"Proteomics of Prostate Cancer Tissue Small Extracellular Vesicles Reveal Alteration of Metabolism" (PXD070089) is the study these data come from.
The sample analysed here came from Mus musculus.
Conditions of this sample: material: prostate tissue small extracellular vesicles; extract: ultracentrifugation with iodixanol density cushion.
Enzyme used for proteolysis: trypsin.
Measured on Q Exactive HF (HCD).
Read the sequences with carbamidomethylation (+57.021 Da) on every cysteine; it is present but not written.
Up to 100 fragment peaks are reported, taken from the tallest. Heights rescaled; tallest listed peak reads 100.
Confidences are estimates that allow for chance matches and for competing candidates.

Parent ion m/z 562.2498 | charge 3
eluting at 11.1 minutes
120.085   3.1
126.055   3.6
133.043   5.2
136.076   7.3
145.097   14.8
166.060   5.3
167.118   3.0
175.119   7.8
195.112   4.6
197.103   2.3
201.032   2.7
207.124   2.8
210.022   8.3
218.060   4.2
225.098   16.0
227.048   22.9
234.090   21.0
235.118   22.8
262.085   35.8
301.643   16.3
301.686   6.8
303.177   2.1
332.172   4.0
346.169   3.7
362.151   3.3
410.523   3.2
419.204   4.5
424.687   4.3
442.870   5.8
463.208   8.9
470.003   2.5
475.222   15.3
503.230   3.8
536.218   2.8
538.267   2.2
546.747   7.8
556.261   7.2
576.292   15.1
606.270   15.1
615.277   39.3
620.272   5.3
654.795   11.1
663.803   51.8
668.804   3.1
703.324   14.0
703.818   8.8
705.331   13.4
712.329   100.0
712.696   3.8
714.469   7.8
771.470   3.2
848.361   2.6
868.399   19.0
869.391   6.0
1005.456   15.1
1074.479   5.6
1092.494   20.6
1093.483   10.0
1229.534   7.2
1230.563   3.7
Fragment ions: 175.119 -> y1 +R | 303.177 -> y2 +Q | 463.208 -> y3 +C | 576.292 -> y4 +L | 705.331 -> y5 +E | 868.399 -> y6 +Y | 1005.456 -> y7 +H | 503.230 -> y7^2 | 1092.494 -> y8 +S | 546.747 -> y8^2 | 615.277 -> y9^2 +H | 663.803 -> y10^2 +P | 442.870 -> y10^3 | 712.329 -> y11^2 +P | 475.222 -> y11^3 | 262.085 -> b2 +TC | 1074.479 -> y8-H2O | 606.270 -> y9-H2O^2 | 654.795 -> y10-H2O^2 | 703.324 -> y11-H2O^2 | 703.818 -> y11-NH3^2 | 234.090 -> a2 | 167.118 -> internal PP-CO | 195.112 -> internal PP | 197.103 -> internal HS-CO | 207.124 -> internal PH-CO | 225.098 -> internal HS | 235.118 -> internal PH | 332.172 -> internal PPH | 419.204 -> internal PPHS | 556.261 -> internal PPHSH | 133.043 -> imm. C(cam) | 136.076 -> imm. Y
Rank 1: TCPPHSHYELCQR
Match confidence: 99%
Runners-up: -
Elemental formula: C70H105N23O22S2 | Calculated mass: 1683.7246 Da | Error: +1.8 ppm | Explained intensity: 76% | Species: Mus musculus